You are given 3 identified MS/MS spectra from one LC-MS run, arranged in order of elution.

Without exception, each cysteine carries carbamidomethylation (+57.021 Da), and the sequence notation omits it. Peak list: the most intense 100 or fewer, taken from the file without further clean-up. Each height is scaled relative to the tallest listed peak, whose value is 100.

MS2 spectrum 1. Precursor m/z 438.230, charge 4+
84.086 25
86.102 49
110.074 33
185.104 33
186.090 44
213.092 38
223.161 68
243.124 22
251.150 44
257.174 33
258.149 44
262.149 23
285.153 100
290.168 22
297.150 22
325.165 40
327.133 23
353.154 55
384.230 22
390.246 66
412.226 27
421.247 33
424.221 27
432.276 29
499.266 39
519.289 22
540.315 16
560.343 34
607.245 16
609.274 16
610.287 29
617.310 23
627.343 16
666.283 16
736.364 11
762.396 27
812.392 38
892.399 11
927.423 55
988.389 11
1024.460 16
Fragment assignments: 110.074 is imm H | 186.090 is b2 | 258.149 is y2-NH3 | 285.153 is b3 | 353.154 is int QSH | 384.230 is b4 | 412.226 is y3 | 499.266 is y4 | 540.315 is b6 | 610.287 is y5-NH3 | 812.392 is y7 | 927.423 is y8 | 1024.460 is y9
Proposed sequence: NAVVVGVSPDNAQSHQK
How sure: 0.99
Chemical formula: C73H120N24O26
Neutral mass: 1748.891 Da

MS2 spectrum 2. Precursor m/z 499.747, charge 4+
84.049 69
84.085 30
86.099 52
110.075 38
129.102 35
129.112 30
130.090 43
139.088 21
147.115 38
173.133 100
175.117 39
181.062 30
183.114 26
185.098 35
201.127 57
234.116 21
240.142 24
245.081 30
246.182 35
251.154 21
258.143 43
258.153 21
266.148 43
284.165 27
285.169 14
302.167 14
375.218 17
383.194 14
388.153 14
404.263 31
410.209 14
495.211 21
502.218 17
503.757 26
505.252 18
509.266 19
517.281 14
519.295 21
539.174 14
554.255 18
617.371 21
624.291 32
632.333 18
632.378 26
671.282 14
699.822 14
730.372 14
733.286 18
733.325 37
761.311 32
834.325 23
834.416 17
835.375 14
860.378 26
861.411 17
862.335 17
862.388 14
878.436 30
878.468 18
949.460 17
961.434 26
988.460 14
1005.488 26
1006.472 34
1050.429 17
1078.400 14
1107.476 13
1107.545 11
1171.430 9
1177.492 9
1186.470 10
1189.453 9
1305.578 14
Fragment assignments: 129.102 is y1-H2O | 129.112 is imm R | 147.115 is y1 | 183.114 is b2-H2O | 201.127 is b2 | 246.182 is y2 | 284.165 is b3-H2O | 302.167 is b3 | 375.218 is y3 | 503.757 is y9++ | 730.372 is y6-NH3 | 861.411 is y7-NH3 | 878.436 is y7 | 949.460 is y8 | 1107.545 is y10
Proposed sequence: VTTVGSQDTTGAMTRDEVK
How sure: 0.99
Chemical formula: C80H138N24O33S
Neutral mass: 1994.959 Da

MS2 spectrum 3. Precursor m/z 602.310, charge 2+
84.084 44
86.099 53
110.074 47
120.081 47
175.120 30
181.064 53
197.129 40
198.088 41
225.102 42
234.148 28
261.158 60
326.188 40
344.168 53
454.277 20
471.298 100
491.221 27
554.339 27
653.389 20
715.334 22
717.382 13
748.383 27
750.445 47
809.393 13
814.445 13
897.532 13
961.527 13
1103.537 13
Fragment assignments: 86.099 is imm L/I | 120.081 is imm F | 225.102 is b2-H2O | 261.158 is y2 | 344.168 is int PVM[+15.9949] | 471.298 is y4 | 554.339 is y5-CH4SO | 715.334 is b6-H2O | 897.532 is y8-CH4SO | 961.527 is y8
Proposed sequence: QNFPVM[+15.9949]PLNK
How sure: 0.99
Chemical formula: C54H86N14O15S
Neutral mass: 1202.605 Da

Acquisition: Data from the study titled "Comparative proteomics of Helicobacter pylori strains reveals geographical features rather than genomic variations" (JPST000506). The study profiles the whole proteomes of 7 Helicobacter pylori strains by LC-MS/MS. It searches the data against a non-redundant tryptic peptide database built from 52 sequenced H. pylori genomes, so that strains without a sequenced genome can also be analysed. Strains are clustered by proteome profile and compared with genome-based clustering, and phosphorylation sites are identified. Conditions of this sample: organism: Helicobacter pylori. The peptides result from digestion with trypsin.